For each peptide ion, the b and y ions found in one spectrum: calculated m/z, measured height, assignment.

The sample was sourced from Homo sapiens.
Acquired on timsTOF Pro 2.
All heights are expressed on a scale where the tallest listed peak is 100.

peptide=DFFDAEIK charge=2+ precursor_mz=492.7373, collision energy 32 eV
[260.197,33] [y2],
[263.103,100] [b2],
[389.239,12] [y3],
[460.277,11] [y4],
[575.304,36] [y5],
[722.372,31] [y6]

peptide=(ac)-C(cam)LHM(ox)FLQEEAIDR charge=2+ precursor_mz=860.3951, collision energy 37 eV
[403.230,73] [y3],
[732.352,27] [y6],
[860.379,100] [b6],
[860.411,66] [y7],
[1267.599,6] [y10]

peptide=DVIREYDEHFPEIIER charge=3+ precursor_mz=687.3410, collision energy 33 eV
[510.735,7] [b8 2+],
[520.780,37] [y8 2+],
[579.265,100] [b9 2+],
[585.301,67] [y9 2+],
[652.799,40] [b10 2+],
[659.372,38] [y5],
[724.346,33] [y11 2+],
[756.425,73] [y6],
[776.394,47] [b6],
[891.421,32] [b7],
[903.493,35] [y7],
[1020.463,40] [b8],
[1157.522,28] [b9],
[1304.591,18] [b10]

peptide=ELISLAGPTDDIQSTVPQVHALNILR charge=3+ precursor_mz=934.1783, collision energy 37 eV
[443.250,12] [b4],
[515.330,40] [y4],
[556.334,56] [b5],
[580.849,59] [y10 2+],
[627.371,57] [b6],
[684.393,57] [b7],
[699.451,29] [y6],
[1059.071,61] [y19 2+],
[1087.582,100] [y20 2+],
[1112.547,56] [b11],
[1123.100,47] [y21 2+],
[1160.690,11] [y10],
[1179.642,67] [y22 2+],
[1223.158,77] [y23 2+]

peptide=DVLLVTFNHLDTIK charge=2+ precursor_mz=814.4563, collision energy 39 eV
[328.187,81] [b3],
[361.245,61] [y3],
[441.271,36] [b4],
[540.339,67] [b5],
[589.356,99] [y5],
[641.387,90] [b6],
[726.414,78] [y6],
[840.457,38] [y7],
[987.526,62] [y8],
[1088.573,96] [y9],
[1187.642,47] [y10],
[1300.726,29] [y11],
[1368.716,100] [b12]

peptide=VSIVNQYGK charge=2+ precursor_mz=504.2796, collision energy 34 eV
[367.198,80] [y3],
[495.256,87] [y4],
[609.299,100] [y5],
[708.367,14] [y6],
[821.452,85] [y7],
[908.484,44] [y8]

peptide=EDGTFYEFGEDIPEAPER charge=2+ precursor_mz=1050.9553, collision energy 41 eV
[401.214,45] [y3],
[403.146,24] [b4],
[472.251,36] [y4],
[550.214,50] [b5],
[601.294,50] [y5],
[698.347,100] [y6],
[713.278,34] [b6],
[811.431,45] [y7],
[842.320,39] [b7],
[926.458,31] [y8],
[989.389,78] [b8],
[1046.410,34] [b9],
[1055.500,6] [y9],
[1112.522,46] [y10],
[1175.453,26] [b10],
[1259.590,29] [y11],
[1290.480,41] [b11],
[1388.633,23] [y12],
[1403.564,50] [b12],
[1551.696,29] [y13]

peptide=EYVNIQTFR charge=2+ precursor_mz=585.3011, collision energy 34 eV
[293.113,36] [b2],
[322.187,21] [y2],
[392.182,26] [b3],
[423.235,42] [y3],
[551.294,47] [y4],
[664.378,66] [y5],
[778.421,100] [y6],
[848.415,19] [b7],
[877.489,52] [y7],
[1040.552,10] [y8]

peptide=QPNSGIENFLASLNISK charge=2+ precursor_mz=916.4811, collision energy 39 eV
[234.145,12] [y2],
[340.162,29] [b3],
[347.229,48] [y3],
[461.272,62] [y4],
[574.356,29] [y5],
[661.388,100] [y6],
[726.342,12] [b7],
[732.425,45] [y7],
[840.385,28] [b8],
[845.509,32] [y8],
[987.453,12] [b9],
[992.578,27] [y9],
[1106.620,32] [y10],
[1235.663,32] [y11],
[1258.606,39] [b12],
[1492.801,16] [y14]

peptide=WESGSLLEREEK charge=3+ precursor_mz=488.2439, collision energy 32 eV
[405.198,54] [y3],
[458.759,71] [y7 2+],
[561.299,77] [y4],
[638.823,60] [y11 2+],
[690.342,100] [y5],
[803.426,40] [y6],
[916.510,27] [y7],
[1003.542,39] [y8],
[1060.563,58] [y9]

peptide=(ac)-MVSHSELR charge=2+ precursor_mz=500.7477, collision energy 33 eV
[288.203,26] [y2],
[417.246,12] [y3],
[504.278,47] [y4],
[641.337,39] [y5],
[728.369,100] [y6],
[827.437,61] [y7]